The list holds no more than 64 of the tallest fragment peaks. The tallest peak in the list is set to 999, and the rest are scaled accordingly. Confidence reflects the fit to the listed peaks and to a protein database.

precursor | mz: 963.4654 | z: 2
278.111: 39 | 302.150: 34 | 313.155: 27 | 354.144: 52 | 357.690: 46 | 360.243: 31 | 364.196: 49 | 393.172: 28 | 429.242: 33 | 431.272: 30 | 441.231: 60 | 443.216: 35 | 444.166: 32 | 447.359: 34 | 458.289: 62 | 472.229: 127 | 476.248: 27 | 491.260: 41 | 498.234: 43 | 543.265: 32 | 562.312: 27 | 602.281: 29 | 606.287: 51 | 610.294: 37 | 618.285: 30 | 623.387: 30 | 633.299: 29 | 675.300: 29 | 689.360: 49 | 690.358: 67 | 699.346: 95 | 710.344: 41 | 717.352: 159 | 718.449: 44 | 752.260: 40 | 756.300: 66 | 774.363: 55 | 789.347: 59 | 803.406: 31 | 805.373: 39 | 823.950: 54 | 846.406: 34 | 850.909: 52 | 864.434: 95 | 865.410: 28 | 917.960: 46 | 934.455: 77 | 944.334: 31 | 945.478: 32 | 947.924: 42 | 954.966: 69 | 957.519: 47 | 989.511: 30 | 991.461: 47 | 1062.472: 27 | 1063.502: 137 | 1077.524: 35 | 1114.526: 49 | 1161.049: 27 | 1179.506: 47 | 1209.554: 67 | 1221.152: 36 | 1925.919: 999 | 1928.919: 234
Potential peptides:
- GPASFTGVFAWDQAGATSR, almost certain
Modifications: none | Precursor error: +4.9 ppm | Intensity explained: 45% | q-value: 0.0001 | Protein's organism: Caulobacter vibrioides | Observed mass: 1924.916 Da | Order not fixed by the main ion series: G1-A3, F5-G7, Q13-A14, G15-R19
Fragment ions: 313.16 b4+, 491.26 y5+, 543.27 b6-H2O+, 618.29 b7+, 689.36 a8+, 690.36 y7+, 699.35 b8-H2O+, 717.35 b8+, 805.37 y8+, 846.41 b9-H2O+, 850.91 y16++, 864.43 b9+, 954.97 prec-NH3++, 991.46 y9+, 1209.55 y11+, 1925.92 prec+

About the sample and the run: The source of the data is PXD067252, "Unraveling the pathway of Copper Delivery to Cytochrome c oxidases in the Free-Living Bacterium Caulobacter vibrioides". Taxonomy: Caulobacter vibrioides NA1000. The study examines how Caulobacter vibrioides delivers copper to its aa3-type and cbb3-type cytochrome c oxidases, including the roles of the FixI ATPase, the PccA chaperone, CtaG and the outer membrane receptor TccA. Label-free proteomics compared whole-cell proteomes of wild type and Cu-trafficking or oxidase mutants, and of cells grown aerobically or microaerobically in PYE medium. Recorded for this sample: strain: NA1000; material: whole cells. Peptides were generated by digestion with trypsin. Acquisition instrument: timsTOF Pro.